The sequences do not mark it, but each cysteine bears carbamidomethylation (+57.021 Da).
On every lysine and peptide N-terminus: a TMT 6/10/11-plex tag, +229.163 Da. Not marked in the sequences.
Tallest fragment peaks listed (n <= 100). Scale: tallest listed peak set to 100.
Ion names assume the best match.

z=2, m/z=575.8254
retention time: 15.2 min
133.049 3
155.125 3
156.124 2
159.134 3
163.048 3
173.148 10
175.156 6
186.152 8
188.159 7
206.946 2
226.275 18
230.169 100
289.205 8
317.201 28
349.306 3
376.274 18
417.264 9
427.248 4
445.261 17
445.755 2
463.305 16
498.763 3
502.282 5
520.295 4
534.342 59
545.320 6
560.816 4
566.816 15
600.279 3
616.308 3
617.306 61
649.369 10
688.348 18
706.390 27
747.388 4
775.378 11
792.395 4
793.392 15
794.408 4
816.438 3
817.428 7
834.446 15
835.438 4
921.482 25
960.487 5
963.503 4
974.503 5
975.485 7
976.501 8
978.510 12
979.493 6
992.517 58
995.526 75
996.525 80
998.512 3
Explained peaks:
230.17: cleaved tag
617.31: b4
534.34: y3
317.20: b1
706.39: y5
688.35: b5
376.27: y1
445.26: b2
463.31: y2
834.45: y6
566.82: precursor-H2O++
775.38: b6
649.37: y4
417.26: a2
289.21: a1
817.43: y6-NH3
502.28: b3
427.25: b2-H2O
600.28: b4-NH3
816.44: y6-H2O
Call: SQGDASK - firm, 99%
Modified residues: only the fixed ones; Error: -2.9 ppm; Bonds covered: 6 of 6; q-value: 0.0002; Protein's organism: Homo sapiens

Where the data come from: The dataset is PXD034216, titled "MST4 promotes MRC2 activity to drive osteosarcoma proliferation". The material is from Homo sapiens. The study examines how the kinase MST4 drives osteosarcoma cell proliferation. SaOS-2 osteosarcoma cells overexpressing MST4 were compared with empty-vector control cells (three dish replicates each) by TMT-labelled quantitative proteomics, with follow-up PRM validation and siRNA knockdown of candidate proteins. Conditions of this sample: strain: SaOS-2; material: osteosarcoma cells; tmt mix: MST4 overexpression and empty vector control, three replicates each. The enzyme used for digestion was trypsin. Data were collected with HCD fragmentation on Orbitrap Fusion.